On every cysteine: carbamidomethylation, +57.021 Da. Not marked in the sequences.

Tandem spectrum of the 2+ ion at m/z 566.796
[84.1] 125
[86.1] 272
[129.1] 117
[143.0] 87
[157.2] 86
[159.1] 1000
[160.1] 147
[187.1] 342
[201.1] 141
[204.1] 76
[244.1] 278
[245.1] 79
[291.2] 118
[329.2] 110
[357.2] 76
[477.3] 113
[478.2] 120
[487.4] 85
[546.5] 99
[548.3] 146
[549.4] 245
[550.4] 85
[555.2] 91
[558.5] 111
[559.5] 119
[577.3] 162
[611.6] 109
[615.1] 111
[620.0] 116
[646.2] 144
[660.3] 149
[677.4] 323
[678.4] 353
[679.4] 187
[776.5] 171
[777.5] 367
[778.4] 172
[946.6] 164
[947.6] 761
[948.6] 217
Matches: {"SVGLVEAGESGK": "99%"}
Molecular formula: C47H81N13O19; Share of listed intensity explained: 43%; Bond coverage: 8 of 11; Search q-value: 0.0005; Protein: Proteophosphoglycan ppg4, related (TGME49_224540, S8F0G0); Location: 2344-2355; Organism: Toxoplasma gondii; Measured neutral mass: 1131.577 Da; Residues the ladder does not order: S1-V2, G8-E9, G11-K12
Explained peaks:
[84.1] 125 "unknown"
[86.1] 272 "L/I immonium"
[129.1] 117 "y1-H2O"
[143.0] 87 "unknown"
[157.2] 86 "unknown"
[159.1] 1000 "a2"
[160.1] 147 "unknown"
[187.1] 342 "b2"
[201.1] 141 "unknown"
[204.1] 76 "y2"
[244.1] 278 "b3"
[245.1] 79 "unknown"
[291.2] 118 "y3"
[329.2] 110 "a4"
[357.2] 76 "b4"
[477.3] 113 "y5"
[478.2] 120 "unknown"
[487.4] 85 "unknown"
[546.5] 99 "unknown"
[548.3] 146 "y6"
[549.4] 245 "unknown"
[550.4] 85 "unknown"
[555.2] 91 "unknown"
[558.5] 111 "unknown"
[559.5] 119 "unknown"
[577.3] 162 "unknown"
[611.6] 109 "unknown"
[615.1] 111 "unknown"
[620.0] 116 "unknown"
[646.2] 144 "unknown"
[660.3] 149 "unknown"
[677.4] 323 "y7"
[678.4] 353 "unknown"
[679.4] 187 "unknown"
[776.5] 171 "y8"
[777.5] 367 "unknown"
[778.4] 172 "unknown"
[946.6] 164 "y10"
[947.6] 761 "unknown"
[948.6] 217 "unknown"

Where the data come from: Sample source (organism): Toxoplasma gondii. The proteins had been digested by trypsin. Data were collected on Orbitrap Eclipse. The fragment scans are low resolution (about ±0.5 m/z).